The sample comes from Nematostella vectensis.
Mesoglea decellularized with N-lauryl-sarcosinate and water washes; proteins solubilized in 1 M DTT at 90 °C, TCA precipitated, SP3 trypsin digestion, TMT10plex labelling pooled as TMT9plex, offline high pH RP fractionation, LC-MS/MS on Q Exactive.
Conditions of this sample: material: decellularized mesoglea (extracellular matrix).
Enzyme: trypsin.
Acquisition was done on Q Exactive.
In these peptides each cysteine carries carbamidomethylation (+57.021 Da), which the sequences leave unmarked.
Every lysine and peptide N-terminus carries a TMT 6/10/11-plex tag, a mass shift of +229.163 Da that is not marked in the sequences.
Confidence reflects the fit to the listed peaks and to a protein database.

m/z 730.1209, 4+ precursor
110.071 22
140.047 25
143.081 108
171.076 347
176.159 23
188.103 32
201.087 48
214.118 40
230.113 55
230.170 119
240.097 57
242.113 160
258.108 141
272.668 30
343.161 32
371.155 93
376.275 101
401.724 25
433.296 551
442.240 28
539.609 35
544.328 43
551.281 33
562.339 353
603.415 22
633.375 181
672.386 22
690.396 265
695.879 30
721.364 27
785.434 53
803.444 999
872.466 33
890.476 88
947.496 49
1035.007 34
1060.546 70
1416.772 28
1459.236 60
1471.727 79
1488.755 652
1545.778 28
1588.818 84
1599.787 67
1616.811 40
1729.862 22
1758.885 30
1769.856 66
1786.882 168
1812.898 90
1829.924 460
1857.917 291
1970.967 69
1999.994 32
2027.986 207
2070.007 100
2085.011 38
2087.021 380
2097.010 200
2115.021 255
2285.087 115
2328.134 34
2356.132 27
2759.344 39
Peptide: GMVGRP(ox)GRP(ox)GFDGAP(ox)GAP(ox)GSP(ox)GAEGK
Confidence: 0.45
Next best: GM(ox)VGRP(ox)GRPGFDGAP(ox)GAP(ox)GSP(ox)GAEGK - 0.10; GM(ox)VGRPGRP(ox)GFDGAP(ox)GAP(ox)GSP(ox)GAEGK - 0.10; anything else - 0.35
Neutral mass: 2916.454 Da
Identified fragments (top candidate): 376.28 (y1), 433.30 (y2), 562.34 (y3), 633.38 (y4), 690.40 (y5), 803.44 (y6), 890.48 (y7), 947.50 (y8), 1060.55 (y9), 1488.76 (b12), 1545.78 (b13), 1616.81 (b14), 539.61 (b14+++), 1729.86 (b15), 1786.88 (b16), 1857.92 (b17), 1970.97 (b18), 2027.99 (b19), 2115.02 (b20), 2285.09 (b22), 2356.13 (b23), 544.33 (y3-H2O), 272.67 (y3-H2O++), 672.39 (y5-H2O), 785.43 (y6-H2O), 872.47 (y7-H2O), 442.24 (b7-NH3++), 1471.73 (b12-NH3), 1599.79 (b14-NH3), 1769.86 (b16-NH3), 2097.01 (b20-H2O), 1588.82 (a14), 1758.89 (a16), 1829.92 (a17), 1999.99 (a19), 2087.02 (a20), 2328.13 (a23), 1459.24 (parent++), 143.08 (int. P(ox)G-CO), 171.08 (int. P(ox)G), 201.09 (int. SP(ox)), 240.10 (int. P(ox)GS-H2O), 242.11 (int. GAP(ox)), 258.11 (int. P(ox)GS), 371.16 (int. P(ox)GSP(ox)), 230.17 (cleaved tag)